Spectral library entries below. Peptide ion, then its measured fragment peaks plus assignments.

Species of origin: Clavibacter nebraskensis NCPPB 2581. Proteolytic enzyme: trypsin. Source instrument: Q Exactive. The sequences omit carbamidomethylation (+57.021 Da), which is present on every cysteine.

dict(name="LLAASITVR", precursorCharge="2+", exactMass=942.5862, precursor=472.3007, moz=[72.081, 86.097, 175.119, 178.052, 185.114, 185.165, 199.180, 210.025, 212.041, 213.159, 219.083, 227.175, 228.991, 262.058, 290.268, 295.979, 302.144, 303.118, 303.282, 311.147, 389.250, 458.739, 459.230, 488.321, 575.349, 635.267, 646.385, 717.421, 840.336, 890.644], h=[2, 9, 2, 1, 8, 1, 14, 6, 1, 1, 1, 8, 2, 2, 2, 2, 2, 2, 2, 3, 5, 6, 6, 4, 6, 6, 20, 100, 11, 10], ion=["imm. V", "imm. L/I", "y1+", "", "", "", "a2+", "", "", "", "", "b2+", "", "", "", "", "", "", "", "", "", "", "", "y4+", "y5+", "", "y6+", "y7+", "", ""])
Reliability: 0.99

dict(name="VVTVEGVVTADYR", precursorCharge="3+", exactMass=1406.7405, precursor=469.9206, moz=[145.097, 171.149, 173.092, 173.128, 175.118, 183.113, 187.070, 191.143, 199.144, 201.123, 208.130, 282.180, 285.130, 300.194, 313.652, 338.182, 369.177, 385.208, 391.184, 453.207, 461.743, 468.245, 486.257, 524.246, 540.311, 567.314, 585.325, 625.292, 638.383, 666.385, 706.204, 724.357, 880.450, 1009.483], h=[2, 8, 2, 9, 1, 1, 1, 1, 3, 4, 6, 4, 94, 3, 1, 65, 3, 2, 22, 17, 15, 19, 5, 24, 3, 24, 6, 100, 5, 4, 4, 41, 21, 14], ion=["int TA-CO", "a2+", "int TA", "int VT-CO", "y1+", "int VT-H2O", "int EG", "", "b2+", "int VT", "", "b3-H2O+", "", "b3+", "", "y2+", "", "int VEGV", "", "y3+", "", "", "", "y4+", "", "b6-H2O+", "b6+", "y5+", "", "b7-H2O+", "", "y6+", "y8+", "y9+"])
Reliability: 0.99